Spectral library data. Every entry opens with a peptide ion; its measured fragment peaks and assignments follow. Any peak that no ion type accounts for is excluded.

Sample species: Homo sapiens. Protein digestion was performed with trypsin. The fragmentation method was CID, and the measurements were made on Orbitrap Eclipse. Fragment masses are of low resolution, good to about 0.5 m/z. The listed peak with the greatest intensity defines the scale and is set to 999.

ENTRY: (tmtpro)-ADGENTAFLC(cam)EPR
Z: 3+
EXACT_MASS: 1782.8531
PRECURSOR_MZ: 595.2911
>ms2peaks
[272.17, 103] <y2>;[337.82, 36] <y5^2>;[401.22, 101] <y3>;[411.24, 129] <y6^2>;[437.72, 354] <b6-H2O^2 or y7-H2O^2>;[446.74, 398] <y7^2 or b6^2>;[463.30, 43] <a2>;[473.28, 999] <b2-H2O or b7-H2O^2>;[482.24, 419] <b7^2>;[546.79, 195] <b8-H2O^2>;
[554.26, 51] <y9^2>;[555.73, 298] <b8^2>;[561.25, 492] <y4>;[612.30, 157] <b9^2>;[674.33, 368] <y5>;[675.29, 53] <y5+i>;[677.36, 78] <b4>;[692.32, 36] <b10^2>;[756.88, 41] <b11^2>;[791.43, 96] <b5>;
[821.46, 776] <y6>;[822.42, 69] <y6+i>;[892.46, 159] <y7 or b6>;[963.48, 133] <b7>;[1110.62, 39] <b8>;[1223.72, 28] <b9>
END
Conf.: secure